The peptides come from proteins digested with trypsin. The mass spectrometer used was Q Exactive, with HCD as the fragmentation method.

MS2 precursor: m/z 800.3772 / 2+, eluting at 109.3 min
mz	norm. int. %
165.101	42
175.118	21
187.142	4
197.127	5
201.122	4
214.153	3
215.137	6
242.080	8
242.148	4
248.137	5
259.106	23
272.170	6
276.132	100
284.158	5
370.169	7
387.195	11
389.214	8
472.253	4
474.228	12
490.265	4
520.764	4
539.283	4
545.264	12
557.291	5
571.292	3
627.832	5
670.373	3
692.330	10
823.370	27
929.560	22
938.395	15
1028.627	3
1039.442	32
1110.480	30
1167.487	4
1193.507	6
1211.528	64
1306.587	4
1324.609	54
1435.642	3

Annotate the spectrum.
* 175.12 = y1
* 187.14 = int(LT-CO)
* 197.13 = int(LT-H2O)
* 214.15 = int(QL-CO)
* 215.14 = int(LT)
* 242.15 = int(QL)
* 248.14 = a2
* 259.11 = b2-NH3
* 276.13 = b2
* 389.21 = b3
* 472.25 = b4-H2O
* 474.23 = y4
* 490.27 = b4
* 545.26 = y5
* 692.33 = y6
* 823.37 = y7
* 938.40 = y8
* 1039.44 = y9
* 1110.48 = y10
* 1193.51 = y11-H2O
* 1211.53 = y11
* 1306.59 = y12-H2O
* 1324.61 = y12
* 1435.64 = y13-NH3

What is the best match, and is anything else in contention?
FQLTATDMFAN(deam)P(ox)AR
Assignment confidence: 99%

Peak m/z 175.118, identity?
The identity of the m/z 175.118 peak is y1: the last residue (R), charge 1+.

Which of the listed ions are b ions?
b2, b3 and b4.